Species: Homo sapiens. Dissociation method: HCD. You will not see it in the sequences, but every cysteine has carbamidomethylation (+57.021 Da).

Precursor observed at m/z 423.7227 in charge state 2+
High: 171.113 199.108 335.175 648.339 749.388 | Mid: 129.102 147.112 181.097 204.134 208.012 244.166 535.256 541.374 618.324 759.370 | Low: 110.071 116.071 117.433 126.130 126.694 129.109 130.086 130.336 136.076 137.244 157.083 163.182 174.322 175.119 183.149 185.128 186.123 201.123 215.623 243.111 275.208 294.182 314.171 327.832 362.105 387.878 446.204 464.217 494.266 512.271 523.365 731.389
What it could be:
1. PTLAEMGK [firm]
PTMs: none; Formula: C36H63N9O12S; Theoretical neutral mass: 845.4317 Da; Measured neutral mass: 845.431 Da
Labelled peaks: y_1+ (147.112) | y_2+ (204.134) | y_3+ (335.175) | y_4+ (464.217) | y_5+ (535.256) | y_6+ (648.339) | y_7+ (749.388) | b_2+ (199.108) | b_5+ (512.271) | y_1-H2O+ (129.102) | y_1-NH3+ (130.086) | y_2-H2O+ (186.123) | y_4-H2O+ (446.204) | b_2-H2O+ (181.097) | b_3-H2O+ (294.182) | b_5-H2O+ (494.266) | a_2+ (171.113) | internal LA (185.128) | internal LAE (314.171)